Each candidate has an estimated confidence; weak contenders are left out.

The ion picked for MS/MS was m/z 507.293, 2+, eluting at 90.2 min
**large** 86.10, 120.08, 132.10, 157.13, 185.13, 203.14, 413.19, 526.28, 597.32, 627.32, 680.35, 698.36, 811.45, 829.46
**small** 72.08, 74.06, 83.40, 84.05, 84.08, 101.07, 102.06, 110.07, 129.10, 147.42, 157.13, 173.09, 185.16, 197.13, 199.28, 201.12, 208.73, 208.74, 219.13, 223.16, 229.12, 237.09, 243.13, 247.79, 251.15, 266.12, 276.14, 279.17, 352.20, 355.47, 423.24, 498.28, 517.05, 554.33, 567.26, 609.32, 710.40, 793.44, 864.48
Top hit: ALFQHITAL (0.99)
Modifications: none | Calculated monoisotopic mass: 1012.5706 Da | Bonds covered: 6 of 8 | Measured neutral mass: 1012.571 Da
Peak annotations: T immonium = 74.06 | Q-NH3 immonium = 84.05 | L/I immonium = 86.10 | Q immonium = 101.07 | H immonium = 110.07 | F immonium = 120.08 | y1 = 132.10 | a2 = 157.13 | int TA = 173.09 | b2 = 185.13 | y2 = 203.14 | int HI-CO = 223.16 | int HI = 251.15 | int QH = 266.12 | int FQ = 276.14 | int HIT = 352.20 | int FQH = 413.19 | int HITA = 423.24 | prec-H2O++ = 498.28 | int LFQH = 526.28 | y5 = 554.33 | b5 = 597.32 | b6 = 710.40 | b7-H2O = 793.44 | b7 = 811.45 | y7 = 829.46 | b8-H2O = 864.48

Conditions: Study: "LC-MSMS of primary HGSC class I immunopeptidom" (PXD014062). Sample: Homo sapiens. Experimental condition: material: ovarian tumor tissue; clinical group: high-grade serous ovarian carcinoma; extract: MHC class I immunoprecipitated peptides (W6/32). No digest: the peptides were measured without adding a protease. Acquired on Q Exactive HF.